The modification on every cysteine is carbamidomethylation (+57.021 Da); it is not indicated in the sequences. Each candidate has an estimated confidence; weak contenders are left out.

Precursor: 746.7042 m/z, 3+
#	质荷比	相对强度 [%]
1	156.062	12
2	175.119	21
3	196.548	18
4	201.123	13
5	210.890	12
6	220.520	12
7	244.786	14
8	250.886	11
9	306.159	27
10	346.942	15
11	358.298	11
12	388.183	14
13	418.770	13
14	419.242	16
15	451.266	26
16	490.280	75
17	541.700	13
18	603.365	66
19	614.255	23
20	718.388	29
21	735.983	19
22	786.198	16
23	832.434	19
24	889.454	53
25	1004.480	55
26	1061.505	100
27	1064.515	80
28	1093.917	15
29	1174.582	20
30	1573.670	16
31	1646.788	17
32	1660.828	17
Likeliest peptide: ITVHPGWTGDLGN[Deamidated]GNDIAIMR (0.99)
Molecular formula: C97H152N28O31S
Monoisotopic mass: 2237.0899 Da
Mass error: +0.4 ppm
Matched intensity: 72%
Bond coverage: 12 of 20
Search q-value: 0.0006
Explained peaks: 1061.505 = y10 | 1064.515 = b10 | 490.280 = y4 | 603.365 = y5 | 1004.480 = y9 | 889.454 = y8 | 718.388 = y6 | 306.159 = y2 | 451.266 = b4 | 614.255 = internal PGWTGD | 175.119 = y1 | 1174.582 = y11 | 832.434 = y7 | 419.242 = y3 | 201.123 = internal TV

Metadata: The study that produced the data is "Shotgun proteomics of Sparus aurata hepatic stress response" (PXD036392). Organism of origin: Sparus aurata. The protein sample was treated with trypsin for digestion. Acquisition instrument: Q Exactive.